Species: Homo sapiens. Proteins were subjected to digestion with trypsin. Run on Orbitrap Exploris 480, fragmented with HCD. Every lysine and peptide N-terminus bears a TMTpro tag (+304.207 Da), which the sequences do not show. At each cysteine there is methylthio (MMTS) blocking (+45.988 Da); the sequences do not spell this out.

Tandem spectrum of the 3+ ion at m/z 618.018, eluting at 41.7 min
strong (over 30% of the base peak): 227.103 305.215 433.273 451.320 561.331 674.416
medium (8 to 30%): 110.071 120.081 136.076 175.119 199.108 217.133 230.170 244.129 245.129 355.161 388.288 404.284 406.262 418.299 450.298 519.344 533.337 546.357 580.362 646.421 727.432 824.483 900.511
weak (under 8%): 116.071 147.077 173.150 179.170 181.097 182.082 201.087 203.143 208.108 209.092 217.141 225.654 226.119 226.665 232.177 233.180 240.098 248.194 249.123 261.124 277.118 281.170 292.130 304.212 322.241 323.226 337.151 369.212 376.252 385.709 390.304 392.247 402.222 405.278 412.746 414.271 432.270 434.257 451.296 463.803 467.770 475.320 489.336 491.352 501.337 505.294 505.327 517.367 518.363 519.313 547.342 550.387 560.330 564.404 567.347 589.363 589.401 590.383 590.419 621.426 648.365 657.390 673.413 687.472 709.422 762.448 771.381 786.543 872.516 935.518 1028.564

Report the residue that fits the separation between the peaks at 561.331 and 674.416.
Gap of 113.085 observed, consistent with residue mass 113.084 for leucine or isoleucine (L/I).

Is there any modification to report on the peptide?
None.

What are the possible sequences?
QQLPEQPFEK (prob. 99%)

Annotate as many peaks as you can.
120.081: immonium F; 199.108: PE-CO internal; 209.092: PE-H2O internal; 217.133: PF-CO internal; 226.119: QP internal; 227.103: PE internal; 245.129: PF internal; 249.123: FE-CO internal; 277.118: FE internal; 305.215: cleaved tag; 337.151: PEQ-H2O internal; 355.161: PEQ internal; 405.278: a1; 412.746: y4++; 433.273: b1; 451.320: y1; 467.770: y5-H2O++; 533.337: a2; 561.331: b2; 580.362: y2; 646.421: a3; 657.390: b3-NH3; 674.416: b3; 709.422: y3-H2O; 727.432: y3; 824.483: y4; 872.516: a5; 900.511: b5; 935.518: y5-NH3; 1028.564: b6

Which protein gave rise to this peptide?
28S rRNA (cytosine(4447)-C(5))-methyltransferase (NOP2, P46087), residues 758 to 767.

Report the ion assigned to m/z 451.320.
The peak at m/z 451.320 is y1: the last residue (K), charge 1+.